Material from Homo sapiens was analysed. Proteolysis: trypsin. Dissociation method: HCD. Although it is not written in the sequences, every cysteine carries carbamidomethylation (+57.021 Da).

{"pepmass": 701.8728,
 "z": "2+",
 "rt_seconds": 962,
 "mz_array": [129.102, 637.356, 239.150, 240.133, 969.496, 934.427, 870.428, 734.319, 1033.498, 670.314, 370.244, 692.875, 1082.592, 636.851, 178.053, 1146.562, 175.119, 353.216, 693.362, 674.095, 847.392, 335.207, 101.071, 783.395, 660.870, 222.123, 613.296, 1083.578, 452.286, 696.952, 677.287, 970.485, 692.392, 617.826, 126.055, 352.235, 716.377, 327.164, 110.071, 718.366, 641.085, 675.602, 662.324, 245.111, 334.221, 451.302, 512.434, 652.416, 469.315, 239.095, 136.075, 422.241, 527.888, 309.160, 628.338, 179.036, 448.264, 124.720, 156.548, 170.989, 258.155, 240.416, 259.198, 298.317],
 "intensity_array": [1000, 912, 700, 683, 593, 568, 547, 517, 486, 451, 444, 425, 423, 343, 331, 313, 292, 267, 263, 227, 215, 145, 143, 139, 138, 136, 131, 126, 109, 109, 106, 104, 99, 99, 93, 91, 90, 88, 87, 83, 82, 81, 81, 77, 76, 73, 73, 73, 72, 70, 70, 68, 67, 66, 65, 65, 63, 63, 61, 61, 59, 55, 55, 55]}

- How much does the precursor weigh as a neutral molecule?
  The calculation (m/z − 1.00728) × 2 returns 1401.731 Da.

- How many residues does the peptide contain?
  12 residues.

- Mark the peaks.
  175.119 = y1+, 677.287 = y5+, 734.319 = y6+, 847.392 = y7+, 934.427 = y8+, 1033.498 = y9+, 1146.562 = y10+, 370.244 = b3+, 469.315 = b4+, 258.155 = y2-CH4SO+, 613.296 = y5-CH4SO+, 670.314 = y6-CH4SO+, 783.395 = y7-CH4SO+, 870.428 = y8-CH4SO+, 969.496 = y9-CH4SO+, 239.150 = b2-H2O+, 240.133 = b2-NH3+, 352.235 = b3-H2O+, 353.216 = b3-NH3+, 451.302 = b4-H2O+, 452.286 = b4-NH3+, 101.071 = a1+, 692.875 = precursor-H2O++, 693.362 = precursor-NH3++

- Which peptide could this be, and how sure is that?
  QKIVSIGPEEM(ox)R (prob. 0.99)

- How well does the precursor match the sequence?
  That is an error of +1.7 ppm, since the calculated m/z is 701.8716.